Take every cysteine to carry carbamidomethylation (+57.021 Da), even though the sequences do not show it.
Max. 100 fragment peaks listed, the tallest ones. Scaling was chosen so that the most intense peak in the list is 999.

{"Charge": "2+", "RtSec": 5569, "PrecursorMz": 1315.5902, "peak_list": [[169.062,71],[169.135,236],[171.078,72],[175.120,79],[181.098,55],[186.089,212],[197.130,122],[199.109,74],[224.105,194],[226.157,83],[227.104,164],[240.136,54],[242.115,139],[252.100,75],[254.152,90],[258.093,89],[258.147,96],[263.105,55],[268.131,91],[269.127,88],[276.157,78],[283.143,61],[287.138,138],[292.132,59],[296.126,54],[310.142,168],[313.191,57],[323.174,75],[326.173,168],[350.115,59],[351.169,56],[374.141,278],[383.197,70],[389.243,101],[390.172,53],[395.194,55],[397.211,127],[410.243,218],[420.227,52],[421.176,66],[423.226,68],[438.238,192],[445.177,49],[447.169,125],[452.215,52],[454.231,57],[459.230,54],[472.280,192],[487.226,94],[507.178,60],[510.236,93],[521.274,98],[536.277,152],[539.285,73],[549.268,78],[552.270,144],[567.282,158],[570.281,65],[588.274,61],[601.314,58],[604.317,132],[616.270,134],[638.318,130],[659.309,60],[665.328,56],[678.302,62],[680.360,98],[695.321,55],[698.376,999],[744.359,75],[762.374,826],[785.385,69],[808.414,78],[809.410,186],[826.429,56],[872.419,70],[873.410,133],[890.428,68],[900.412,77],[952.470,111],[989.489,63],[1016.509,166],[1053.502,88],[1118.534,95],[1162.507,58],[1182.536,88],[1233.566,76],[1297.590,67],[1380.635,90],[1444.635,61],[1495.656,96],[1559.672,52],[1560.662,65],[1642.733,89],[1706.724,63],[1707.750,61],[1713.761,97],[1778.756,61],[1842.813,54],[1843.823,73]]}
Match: ANTPSGPVEAFDFDEYQPEM[+15.9949]LEK
Probability: 98%
Molecular formula: C116H168N26O42S | Calculated monoisotopic mass: 2629.1530 Da | Precursor mass error: +4.9 ppm | Intensity explained: 56% | Bonds covered: 14 of 22 | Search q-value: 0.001 | From protein: Collagen alpha-3(VI) chain (COL6A3, P12111) | Location: 1891-1913 | Cleavage: one end was not made by the enzyme
What each peak is:
m/z 276.16: y2
m/z 389.24: y3
m/z 536.28: y4
m/z 665.33: y5
m/z 762.37: y6
m/z 890.43: y7
m/z 1053.50: y8
m/z 1182.54: y9
m/z 1297.59: y10
m/z 1444.64: y11
m/z 1559.67: y12
m/z 1706.72: y13
m/z 186.09: b2
m/z 287.14: b3
m/z 258.15: y2-18
m/z 472.28: y4-64
m/z 698.38: y6-64
m/z 744.36: y6-18
m/z 872.42: y7-18
m/z 873.41: y7-17
m/z 1233.57: y10-64
m/z 1380.64: y11-64
m/z 1642.73: y13-64
m/z 1842.81: y15-64
m/z 169.06: b2-17
m/z 269.13: b3-18
m/z 510.24: b6-18
m/z 1560.66: b15-17
m/z 224.11: internal PSG-18
m/z 242.12: internal PSG
m/z 254.15: internal GPV
m/z 326.17: internal PVE
m/z 374.14: internal PEM[+15.9949]
m/z 383.20: internal GPVE
m/z 390.17: internal EM[+15.9949]L
m/z 397.21: internal PVEA
m/z 421.18: internal EYQ
m/z 438.24: internal PSGPV
m/z 487.23: internal PEM[+15.9949]L
m/z 507.18: internal DFDE
m/z 567.28: internal PSGPVE
m/z 616.27: internal PEM[+15.9949]LE
m/z 659.31: internal PVEAFD
m/z 1843.82: y15-64 iso1

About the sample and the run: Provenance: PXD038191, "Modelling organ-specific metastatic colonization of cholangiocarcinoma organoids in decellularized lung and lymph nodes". Derived from Homo sapiens. Sample details: material: decellularized lung tissue. enzyme=trypsin. MS2 spectra: HCD, acquired on Orbitrap Fusion Lumos.